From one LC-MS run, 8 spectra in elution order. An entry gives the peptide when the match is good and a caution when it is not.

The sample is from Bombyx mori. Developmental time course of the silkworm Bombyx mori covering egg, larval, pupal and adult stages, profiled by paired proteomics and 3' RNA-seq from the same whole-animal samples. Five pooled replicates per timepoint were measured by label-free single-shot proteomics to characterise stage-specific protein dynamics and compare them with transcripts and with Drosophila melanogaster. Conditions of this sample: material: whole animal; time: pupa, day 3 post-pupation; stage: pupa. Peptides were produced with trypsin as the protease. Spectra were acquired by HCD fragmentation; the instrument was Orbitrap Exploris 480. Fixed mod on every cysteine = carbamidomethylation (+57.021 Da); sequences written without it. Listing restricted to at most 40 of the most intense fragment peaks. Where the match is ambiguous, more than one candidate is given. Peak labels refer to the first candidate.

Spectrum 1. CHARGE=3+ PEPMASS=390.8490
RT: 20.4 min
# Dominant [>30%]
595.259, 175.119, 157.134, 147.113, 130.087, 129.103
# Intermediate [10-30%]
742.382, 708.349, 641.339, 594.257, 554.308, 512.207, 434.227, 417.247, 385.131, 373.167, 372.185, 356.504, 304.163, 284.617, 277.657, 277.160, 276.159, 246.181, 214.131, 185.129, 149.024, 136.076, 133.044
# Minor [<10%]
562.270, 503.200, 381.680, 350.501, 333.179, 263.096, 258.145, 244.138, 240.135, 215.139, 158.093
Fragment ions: [(175.119, "y1"), (417.247, "y3"), (742.382, "y6"), (304.163, "y2"), (277.657, "y4++"), (641.339, "y5"), (554.308, "y4"), (158.093, "y1-NH3")]
Peptide: TN(-17.03)TETSHIER (prob. 0.35)

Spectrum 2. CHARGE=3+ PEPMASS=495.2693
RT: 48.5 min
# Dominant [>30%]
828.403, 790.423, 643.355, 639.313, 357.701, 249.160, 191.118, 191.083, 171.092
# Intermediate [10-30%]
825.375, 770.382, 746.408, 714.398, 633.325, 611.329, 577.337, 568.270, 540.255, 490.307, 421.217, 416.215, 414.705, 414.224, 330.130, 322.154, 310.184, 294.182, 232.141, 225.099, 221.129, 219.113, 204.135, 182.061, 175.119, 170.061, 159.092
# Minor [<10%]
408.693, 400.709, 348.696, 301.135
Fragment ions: [(639.313, "b6"), (540.255, "b5"), (746.408, "y7"), (611.329, "a6"), (633.325, "y6")]
Peptide: RN(+0.98)GPNVVLVDGQSK (prob. 0.45) / RNGPN(+0.98)VVLVDGQSK (prob. 0.10)

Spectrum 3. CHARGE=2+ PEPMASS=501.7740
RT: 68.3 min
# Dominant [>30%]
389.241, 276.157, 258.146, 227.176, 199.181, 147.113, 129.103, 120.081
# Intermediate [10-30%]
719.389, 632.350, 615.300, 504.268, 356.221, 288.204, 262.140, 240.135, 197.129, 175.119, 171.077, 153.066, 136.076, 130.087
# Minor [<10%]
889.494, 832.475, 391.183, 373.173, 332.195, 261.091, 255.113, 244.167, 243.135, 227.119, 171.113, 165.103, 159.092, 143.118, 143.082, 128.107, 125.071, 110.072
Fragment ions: [(719.389, "y6"), (175.119, "y1"), (171.077, "b2"), (153.066, "b2-H2O"), (143.082, "a2"), (832.475, "y7"), (889.494, "y8")]
Peptide: (+42.01)-AGLSMQVVR (prob. 0.35)

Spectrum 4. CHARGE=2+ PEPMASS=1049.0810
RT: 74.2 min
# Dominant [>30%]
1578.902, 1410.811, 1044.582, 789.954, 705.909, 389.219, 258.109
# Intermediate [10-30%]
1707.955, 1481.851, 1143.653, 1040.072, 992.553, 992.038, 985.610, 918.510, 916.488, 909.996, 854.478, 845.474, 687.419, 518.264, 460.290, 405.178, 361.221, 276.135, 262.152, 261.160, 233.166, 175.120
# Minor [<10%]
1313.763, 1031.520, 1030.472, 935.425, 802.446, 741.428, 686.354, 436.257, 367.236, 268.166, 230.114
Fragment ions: [(1578.902, "y15"), (1410.811, "y13"), (789.954, "y15++"), (705.909, "y13++"), (389.219, "b3"), (258.109, "QE internal"), (1044.582, "y9"), (1143.653, "y10"), (687.419, "y6"), (518.264, "b4"), (175.120, "y1"), (233.166, "a2"), (261.160, "b2"), (916.488, "y8"), (405.178, "FQE internal"), (909.996, "y17-NH3++"), (276.135, "FQ internal"), (1040.072, "precursor-NH3++"), (1481.851, "y14"), (845.474, "y16-H2O++"), (992.038, "y18++"), (262.152, "y2"), (361.221, "y3"), (918.510, "y17++"), (460.290, "y4"), (1707.955, "y16"), (854.478, "y16++"), (1313.763, "y12"), (686.354, "b6"), (268.166, "PGI internal"), (802.446, "y7"), (741.428, "y14++"), (230.114, "QE-CO internal"), (367.236, "PGIV internal"), (436.257, "PAPGI internal")]
Peptide: IFQEPAPGIVKNDQVVVSR with an M+1 precursor (prob. 0.99)
Mods: none
Calculated mass: 2095.1426 Da
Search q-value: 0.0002
Protein: Chymotrypsin inhibitor CI-8A (Q967V9)

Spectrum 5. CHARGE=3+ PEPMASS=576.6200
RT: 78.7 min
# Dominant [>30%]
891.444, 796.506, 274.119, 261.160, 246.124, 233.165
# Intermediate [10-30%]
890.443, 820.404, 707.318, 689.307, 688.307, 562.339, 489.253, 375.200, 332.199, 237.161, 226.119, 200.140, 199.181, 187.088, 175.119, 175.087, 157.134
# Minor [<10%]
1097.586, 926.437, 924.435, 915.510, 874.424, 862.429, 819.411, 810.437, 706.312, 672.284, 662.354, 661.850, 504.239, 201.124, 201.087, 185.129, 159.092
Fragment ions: [(246.124, "a2"), (274.119, "b2"), (489.253, "y4"), (820.404, "y14++"), (159.092, "imm W"), (1097.586, "y10"), (662.354, "y12++ isotope"), (661.850, "y12++"), (810.437, "y7")]
Peptide: SWMPQSSILAHPNMK with an M+1 precursor (prob. 0.85)
Mods: none
Calculated mass: 1725.8331 Da
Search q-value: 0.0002
Protein: UDP-glucuronosyltransferase (UGT41A1, G9LPV2)

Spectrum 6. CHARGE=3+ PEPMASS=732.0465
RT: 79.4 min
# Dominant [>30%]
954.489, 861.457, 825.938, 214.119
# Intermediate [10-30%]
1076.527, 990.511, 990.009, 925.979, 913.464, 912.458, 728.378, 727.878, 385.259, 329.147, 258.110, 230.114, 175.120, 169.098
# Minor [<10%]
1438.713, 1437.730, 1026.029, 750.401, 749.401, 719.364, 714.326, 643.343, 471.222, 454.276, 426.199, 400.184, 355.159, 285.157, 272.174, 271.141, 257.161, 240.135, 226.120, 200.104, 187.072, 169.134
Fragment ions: [(825.938, "y14++"), (954.489, "y17++"), (214.119, "b3"), (861.457, "y15++"), (728.378, "y12++ isotope"), (727.878, "y12++"), (990.511, "y18++ isotope"), (169.098, "AP internal"), (258.110, "AGE internal"), (175.120, "y1"), (990.009, "y18++"), (925.979, "y16++"), (329.147, "AAGE internal"), (385.259, "y3"), (643.343, "y5"), (471.222, "b6"), (285.157, "b4"), (1437.730, "y12-NH3"), (272.174, "y2"), (187.072, "GE internal"), (257.161, "a4"), (200.104, "AQ internal"), (271.141, "AAAG internal"), (719.364, "y12-NH3++")]
Peptide: AAAAGEAPVPMAQLRDEELPR with an M+2 precursor (prob. 0.99)
Mods: none
Calculated mass: 2191.1056 Da
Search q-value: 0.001

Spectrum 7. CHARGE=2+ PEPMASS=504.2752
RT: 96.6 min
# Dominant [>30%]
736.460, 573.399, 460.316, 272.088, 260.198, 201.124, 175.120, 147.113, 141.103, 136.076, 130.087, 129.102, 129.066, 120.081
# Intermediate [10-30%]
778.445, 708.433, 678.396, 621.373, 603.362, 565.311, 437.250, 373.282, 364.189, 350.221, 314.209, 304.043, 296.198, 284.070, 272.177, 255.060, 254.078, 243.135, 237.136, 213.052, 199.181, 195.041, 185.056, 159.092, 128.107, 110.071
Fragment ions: [(136.076, "imm Y"), (460.316, "y4"), (147.113, "y1"), (260.198, "y2"), (573.399, "y5"), (129.102, "y1-H2O"), (736.460, "y6"), (201.124, "IS internal"), (130.087, "y1-NH3"), (129.066, "a1"), (272.088, "b2"), (254.078, "b2-H2O"), (314.209, "ISI internal"), (296.198, "ISI-H2O internal"), (364.189, "YIS internal"), (373.282, "y3"), (255.060, "b2-NH3")]
Peptide: (+42.01)-NDYISILK (prob. 0.75)

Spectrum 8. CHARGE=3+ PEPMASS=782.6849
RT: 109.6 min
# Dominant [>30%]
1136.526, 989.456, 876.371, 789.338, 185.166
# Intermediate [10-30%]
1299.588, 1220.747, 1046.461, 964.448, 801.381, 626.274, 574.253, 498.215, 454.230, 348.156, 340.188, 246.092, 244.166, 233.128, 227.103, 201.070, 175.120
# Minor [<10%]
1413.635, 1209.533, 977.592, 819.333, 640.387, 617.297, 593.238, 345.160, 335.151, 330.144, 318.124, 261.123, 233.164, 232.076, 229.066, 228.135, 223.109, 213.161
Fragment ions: [(876.371, "y6"), (989.456, "y7"), (1136.526, "y8"), (789.338, "y5"), (246.092, "b2"), (626.274, "y4"), (498.215, "y3"), (175.120, "y1"), (227.103, "PE internal"), (348.156, "PYS internal"), (233.128, "PY-CO internal"), (1299.588, "y9"), (454.230, "PELN internal"), (1046.461, "b9"), (340.188, "PEL internal"), (574.253, "PYSPE internal"), (229.066, "b2-NH3"), (261.123, "PY internal"), (335.151, "y2"), (1413.635, "y10"), (617.297, "PELNY internal"), (593.238, "b5"), (228.135, "LN internal"), (819.333, "b7"), (1209.533, "b10"), (330.144, "PYS-H2O internal"), (318.124, "y2-NH3")]
Peptide: MNPYSPELNYFLSYQYCR with an M+1 precursor (prob. 0.99)
Mods: only the fixed ones
Calculated mass: 2344.0293 Da
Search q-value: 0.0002